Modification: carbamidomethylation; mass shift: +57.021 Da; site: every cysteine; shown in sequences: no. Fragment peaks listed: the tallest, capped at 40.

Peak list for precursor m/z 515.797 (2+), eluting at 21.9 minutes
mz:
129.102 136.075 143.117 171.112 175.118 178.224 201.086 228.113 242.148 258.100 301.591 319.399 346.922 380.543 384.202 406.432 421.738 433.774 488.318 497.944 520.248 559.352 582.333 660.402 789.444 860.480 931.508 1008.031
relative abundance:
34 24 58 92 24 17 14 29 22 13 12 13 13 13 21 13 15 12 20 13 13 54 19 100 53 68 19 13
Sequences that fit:
* VAAETATVLR (0.99)
Molecular formula: C44H79N13O15
Calculated monoisotopic mass: 1029.5819 Da
Matched intensity: 66%
Backbone bonds with an ion: 7 of 9
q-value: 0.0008
Peaks accounted for:
y6	660.402
b2	171.112
y8	860.480
a2	143.117
y5	559.352
y7	789.444
y1	175.118
b3	242.148
y4	488.318
y9	931.508
y8-H2O++	421.738
int(AE)	201.086

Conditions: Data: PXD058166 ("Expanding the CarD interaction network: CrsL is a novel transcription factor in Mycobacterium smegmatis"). Species of origin: Mycolicibacterium smegmatis. Sample details: material: cells; genotype: wild type (untagged); time: stationary phase (24 h); medium: Middlebrook 7H9 with 0.2% glycerol and 0.05% Tween 80; extract: anti-FLAG immunoprecipitation eluate. Digestion enzyme: trypsin. The fragmentation method was HCD, and the measurements were made on Orbitrap Fusion Lumos.